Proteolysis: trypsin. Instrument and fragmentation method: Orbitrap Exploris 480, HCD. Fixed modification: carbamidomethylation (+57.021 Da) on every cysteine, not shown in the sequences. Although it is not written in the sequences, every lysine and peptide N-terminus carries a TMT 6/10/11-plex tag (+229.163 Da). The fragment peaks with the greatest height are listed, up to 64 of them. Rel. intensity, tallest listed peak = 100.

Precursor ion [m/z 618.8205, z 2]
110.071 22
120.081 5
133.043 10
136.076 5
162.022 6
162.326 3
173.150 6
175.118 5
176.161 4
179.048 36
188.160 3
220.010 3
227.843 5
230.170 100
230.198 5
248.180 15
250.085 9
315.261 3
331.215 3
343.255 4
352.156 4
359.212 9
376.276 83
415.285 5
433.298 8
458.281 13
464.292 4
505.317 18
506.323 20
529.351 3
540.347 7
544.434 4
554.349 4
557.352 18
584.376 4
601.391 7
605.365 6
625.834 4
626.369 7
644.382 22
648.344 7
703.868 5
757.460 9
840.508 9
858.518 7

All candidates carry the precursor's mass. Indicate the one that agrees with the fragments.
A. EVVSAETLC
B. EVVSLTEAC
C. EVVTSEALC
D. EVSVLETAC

B, peptide EVVSLTEAC. Ion types: b and y; matched: 5 for A, 8 for B, 4 for C and 6 for D.

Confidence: near certain
Identified fragments:
133.043,Imm-C(cam)
179.048,y1
230.170,whole tag
250.085,y2
331.215,a1
359.212,b1
458.281,b2
529.351,a3
557.352,b3
626.369,b4-H2O
644.382,b4
757.460,b5
840.508,b6-H2O
858.518,b6